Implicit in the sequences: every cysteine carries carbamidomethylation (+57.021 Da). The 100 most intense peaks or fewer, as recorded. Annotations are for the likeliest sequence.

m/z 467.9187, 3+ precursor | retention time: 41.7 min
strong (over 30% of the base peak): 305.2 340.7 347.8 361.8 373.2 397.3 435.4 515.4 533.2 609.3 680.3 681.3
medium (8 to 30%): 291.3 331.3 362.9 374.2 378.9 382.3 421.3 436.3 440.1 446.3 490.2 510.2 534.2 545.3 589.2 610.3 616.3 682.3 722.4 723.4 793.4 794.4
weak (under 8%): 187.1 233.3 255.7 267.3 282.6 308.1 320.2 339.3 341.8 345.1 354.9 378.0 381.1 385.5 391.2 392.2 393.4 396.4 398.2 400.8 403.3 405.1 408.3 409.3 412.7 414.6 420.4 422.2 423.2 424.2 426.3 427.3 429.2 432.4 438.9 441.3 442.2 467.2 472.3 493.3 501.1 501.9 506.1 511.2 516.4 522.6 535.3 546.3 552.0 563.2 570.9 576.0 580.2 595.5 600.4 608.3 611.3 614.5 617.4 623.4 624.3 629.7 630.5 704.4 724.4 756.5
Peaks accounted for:
b7^2+: 305.2
y5^2+: 340.7
b8^2+: 361.8
y3: 373.2
y3 isotope: 374.2
y6^2+: 397.3
b9^2+: 435.4
b6: 510.2
b6 isotope: 511.2
b10^2+: 515.4
y4: 533.2
y4 isotope: 534.2
b7: 609.3
b7 isotope: 610.3
y5: 680.3
y5 isotope: 681.3
b8: 722.4
b8 isotope: 723.4
y6: 793.4
Match: GRGPAAVIFCPTR
Probability: 99%
Modified residues: only the fixed ones
Backbone bonds with an ion: 5 of 12
From protein: RNA helicase (TCDM_07268, V5BEY7)
Position in protein: 125-137
Protein's organism: Trypanosoma cruzi
Precursor neutral mass: 1400.734 Da
Order not fixed by the main ion series: G1-A6, P11-R13

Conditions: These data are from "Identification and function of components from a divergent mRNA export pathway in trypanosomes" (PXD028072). The analysed material came from Trypanosoma cruzi Dm28c. Experimental condition: strain: Dm28c; treatment: pull-down bait TcSub2. Digest: trypsin. Analysis was carried out on LTQ Orbitrap XL ETD. Low-resolution MS/MS; allow 0.5 m/z on fragment masses.